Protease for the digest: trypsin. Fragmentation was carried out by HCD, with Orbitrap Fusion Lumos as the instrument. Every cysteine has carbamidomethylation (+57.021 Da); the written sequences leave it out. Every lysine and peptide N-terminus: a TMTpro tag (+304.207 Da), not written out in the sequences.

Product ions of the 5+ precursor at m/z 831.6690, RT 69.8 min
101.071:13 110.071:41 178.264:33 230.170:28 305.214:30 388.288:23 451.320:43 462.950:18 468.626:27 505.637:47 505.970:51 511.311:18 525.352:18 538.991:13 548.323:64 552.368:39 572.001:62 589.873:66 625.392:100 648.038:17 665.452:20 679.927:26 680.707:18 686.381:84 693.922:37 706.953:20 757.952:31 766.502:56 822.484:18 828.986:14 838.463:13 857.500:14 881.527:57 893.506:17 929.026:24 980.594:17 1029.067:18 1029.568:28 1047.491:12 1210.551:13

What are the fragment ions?
imm(Q) at 101.071, imm(H) at 110.071, cleaved tag at 305.214, y1 at 451.320, b7+++ at 462.950, b8+++ at 505.637, b8+++ iso1 at 505.970, b4++ at 525.352, b9+++ at 548.323, y2 at 552.368, b10+++ at 572.001, b5++ at 589.873, b6++ at 625.392, b12+++ at 648.038, y3 at 665.452, b13+++ at 686.381, b7++ at 693.922, y7++ at 706.953, b8++ at 757.952, y4 at 766.502, y9++ at 828.986, b10++ at 857.500, y5 at 881.527, y10++ at 893.506, y11++ at 929.026, y6 at 980.594, b13++ at 1029.067, b13++ iso1 at 1029.568

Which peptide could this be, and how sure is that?
KALQEAHQQALDDLQAEEDKVN[+0.9840]TLTK 0.99

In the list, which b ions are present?
b4, b5, b6, b7, b8, b9, b10, b12 and b13.

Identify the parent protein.
Myosin-6 (Myh6, Q02566), residues 999 to 1024; it is shared, with other genes numbering 1.

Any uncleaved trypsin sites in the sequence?
Yes, 2: after K1 and K20.